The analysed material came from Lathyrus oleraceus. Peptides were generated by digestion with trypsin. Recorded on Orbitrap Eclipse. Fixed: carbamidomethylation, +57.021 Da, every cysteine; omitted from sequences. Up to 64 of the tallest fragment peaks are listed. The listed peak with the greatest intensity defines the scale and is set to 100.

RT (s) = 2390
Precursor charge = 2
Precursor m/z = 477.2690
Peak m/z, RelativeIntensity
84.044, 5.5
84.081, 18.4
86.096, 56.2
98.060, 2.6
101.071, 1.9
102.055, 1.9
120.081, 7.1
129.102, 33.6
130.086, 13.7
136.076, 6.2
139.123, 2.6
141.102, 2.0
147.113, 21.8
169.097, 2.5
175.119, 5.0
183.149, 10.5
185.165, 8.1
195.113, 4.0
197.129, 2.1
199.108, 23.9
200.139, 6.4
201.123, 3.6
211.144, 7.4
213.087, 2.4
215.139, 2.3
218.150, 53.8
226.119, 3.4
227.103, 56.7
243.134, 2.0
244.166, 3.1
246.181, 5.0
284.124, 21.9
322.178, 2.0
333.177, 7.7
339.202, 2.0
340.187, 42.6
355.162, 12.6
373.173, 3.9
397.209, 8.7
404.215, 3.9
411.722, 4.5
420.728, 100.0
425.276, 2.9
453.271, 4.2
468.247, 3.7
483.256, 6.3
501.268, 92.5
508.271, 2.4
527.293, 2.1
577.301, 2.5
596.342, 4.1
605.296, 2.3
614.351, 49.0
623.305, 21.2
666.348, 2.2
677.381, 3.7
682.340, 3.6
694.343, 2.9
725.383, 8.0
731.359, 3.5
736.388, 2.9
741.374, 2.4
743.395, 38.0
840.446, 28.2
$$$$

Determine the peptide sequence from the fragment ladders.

At charge 2+, a precursor m/z of 477.2690 gives a neutral mass of 952.523 Da.

Beginning at water plus a proton (19.018), read the y ions from the C-terminus:
y1 147.113: +128.095 = K
y2 218.150: +71.037 = A
y3 333.177: +115.027 = D
y4 404.215: +71.038 = A
y5 501.268: +97.053 = P
y6 614.351: +113.083 = L/I
y7 743.395: +129.044 = tentatively E
y8 840.446: +97.051 = P
Last y ion to MH+: 113.08 = L/I

We read the b series from the N-terminus, starting from a proton (1.007):
b2 211.144: +210.137 = perhaps L/I + P (order unknown)
b3 340.187: +129.043 = tentatively E
b4 453.271: +113.084 = L/I
b(n) 736.388: +283.117 = perhaps P + W (order unknown)
What remains between the final b ion and the whole peptide (MH+, less water)? 199.13 = perhaps A + K (order unknown)

Putting the steps together: LP[129.043]LPADAK. This is not a full sequence. Mass does not tell L from I, so L stands for either.

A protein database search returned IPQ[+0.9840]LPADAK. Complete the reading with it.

Q[+0.9840] accounts for the 129.043 gap (calc. 129.043).
The whole peptide comes to 952.523 Da, against 952.523 measured.

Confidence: 0.99
Peak identities:
* 84.081 = K-NH3 immonium
* 86.096 = L/I immonium
* 129.102 = y1-H2O+
* 130.086 = y1-NH3+
* 141.102 = internal PA-CO
* 147.113 = y1+
* 169.097 = internal PA
* 183.149 = a2+
* 199.108 = internal PQ[+0.9840]-CO
* 200.139 = y2-H2O+
* 201.123 = y2-NH3+
* 211.144 = b2+
* 215.139 = internal Q[+0.9840]L-CO
* 218.150 = y2+
* 227.103 = internal PQ[+0.9840]
* 243.134 = internal Q[+0.9840]L
* 284.124 = internal PAD
* 322.178 = b3-H2O+
* 333.177 = y3+
* 340.187 = b3+
* 355.162 = internal PADA
* 397.209 = internal LPAD
* 404.215 = y4+
* 411.722 = y8-H2O++
* 420.728 = y8++
* 425.276 = a4+
* 453.271 = b4+
* 483.256 = y5-H2O+
* 501.268 = y5+
* 596.342 = y6-H2O+
* 614.351 = y6+
* 623.305 = internal PQ[+0.9840]LPAD
* 725.383 = y7-H2O+
* 736.388 = b7+
* 743.395 = y7+
* 840.446 = y8+